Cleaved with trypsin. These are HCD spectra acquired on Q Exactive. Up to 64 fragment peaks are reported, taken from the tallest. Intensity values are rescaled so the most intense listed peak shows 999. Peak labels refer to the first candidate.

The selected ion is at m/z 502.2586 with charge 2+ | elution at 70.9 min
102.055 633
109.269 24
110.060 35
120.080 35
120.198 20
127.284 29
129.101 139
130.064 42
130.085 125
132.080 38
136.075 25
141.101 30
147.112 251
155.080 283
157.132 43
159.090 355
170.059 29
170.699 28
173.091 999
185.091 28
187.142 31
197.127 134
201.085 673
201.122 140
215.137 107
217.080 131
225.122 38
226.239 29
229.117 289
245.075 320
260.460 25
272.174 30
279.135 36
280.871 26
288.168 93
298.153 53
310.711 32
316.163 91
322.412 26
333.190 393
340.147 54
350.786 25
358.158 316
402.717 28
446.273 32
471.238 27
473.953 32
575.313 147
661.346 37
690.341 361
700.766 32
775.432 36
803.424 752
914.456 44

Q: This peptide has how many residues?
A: Its length is 8 residues.

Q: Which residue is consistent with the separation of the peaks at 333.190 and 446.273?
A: It works out to 113.083, which fits leucine or isoleucine (L/I) (residue mass 113.084).

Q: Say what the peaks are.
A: 173.09 (a2+) | 803.42 (y6+) | 201.09 (b2+) | 102.06 (E immonium) | 333.19 (y2+) | 690.34 (y5+) | 159.09 (W immonium) | 245.08 (internal DE) | 358.16 (internal EID) | 229.12 (internal ID) | 147.11 (y1+) | 575.31 (y4+) | 201.12 (internal ID-CO) | 129.10 (y1-H2O+) | 217.08 (internal DE-CO) | 130.09 (y1-NH3+) | 316.16 (y2-NH3+) | 340.15 (internal EID-H2O) | 914.46 (y7-H2O+) | 446.27 (y3+) | 471.24 (internal IDEL)

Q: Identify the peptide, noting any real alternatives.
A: {"AEIDELWK": 0.99}